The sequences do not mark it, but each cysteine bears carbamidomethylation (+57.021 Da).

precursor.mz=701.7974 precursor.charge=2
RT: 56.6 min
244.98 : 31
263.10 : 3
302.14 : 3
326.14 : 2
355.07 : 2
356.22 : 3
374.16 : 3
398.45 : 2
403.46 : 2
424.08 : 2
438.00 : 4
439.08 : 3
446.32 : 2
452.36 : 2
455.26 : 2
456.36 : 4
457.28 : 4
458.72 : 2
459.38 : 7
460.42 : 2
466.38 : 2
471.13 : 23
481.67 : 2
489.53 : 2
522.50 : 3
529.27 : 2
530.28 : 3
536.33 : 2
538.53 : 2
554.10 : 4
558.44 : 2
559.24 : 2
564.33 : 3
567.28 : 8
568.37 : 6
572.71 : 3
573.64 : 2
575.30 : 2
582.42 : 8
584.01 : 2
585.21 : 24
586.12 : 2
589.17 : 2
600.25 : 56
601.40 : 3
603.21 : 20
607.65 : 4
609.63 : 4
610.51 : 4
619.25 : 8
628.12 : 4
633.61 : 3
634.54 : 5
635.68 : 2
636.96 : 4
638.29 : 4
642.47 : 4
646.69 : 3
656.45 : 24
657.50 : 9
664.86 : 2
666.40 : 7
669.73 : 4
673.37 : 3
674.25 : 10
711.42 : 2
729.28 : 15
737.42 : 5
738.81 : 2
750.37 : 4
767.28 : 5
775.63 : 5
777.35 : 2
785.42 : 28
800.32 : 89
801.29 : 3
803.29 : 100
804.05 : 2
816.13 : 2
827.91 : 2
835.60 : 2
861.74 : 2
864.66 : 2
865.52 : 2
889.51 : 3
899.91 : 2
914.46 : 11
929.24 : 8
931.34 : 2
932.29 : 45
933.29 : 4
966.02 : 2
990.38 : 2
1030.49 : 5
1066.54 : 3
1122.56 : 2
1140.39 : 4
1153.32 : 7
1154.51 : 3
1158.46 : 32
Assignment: AETATEAEEPEPE (firm)
PTMs: none | Molecular formula: C57H87N13O28 | Calculated monoisotopic mass: 1401.5783 Da | Mass error: +1.4 ppm | Share of listed intensity explained: 66% | Species: Schizosaccharomyces pombe | Measured neutral mass: 1401.580 Da
What each peak is: 244.98 (y2); 302.14 (b3); 374.16 (y3); 471.13 (y4); 585.21 (b6-H2O); 586.12 (b6-H2O M+1); 600.25 (y5); 601.40 (y5 M+1); 603.21 (b6); 674.25 (b7); 729.28 (y6); 785.42 (b8-H2O); 800.32 (y7); 801.29 (y7 M+1); 803.29 (b8); 914.46 (b9-H2O); 929.24 (y8); 932.29 (b9); 933.29 (b9 M+1); 1140.39 (b11-H2O); 1158.46 (b11)

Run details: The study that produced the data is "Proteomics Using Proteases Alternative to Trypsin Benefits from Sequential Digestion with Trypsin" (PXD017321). The sample derives from Schizosaccharomyces pombe OY26. The sample: strain: oy26; material: whole cell lysate; extract: in-gel digest with GluC. The digesting enzyme was Glu-C. Acquisition: CID on LTQ Orbitrap Elite. Fragment masses are of low resolution, good to about 0.5 m/z.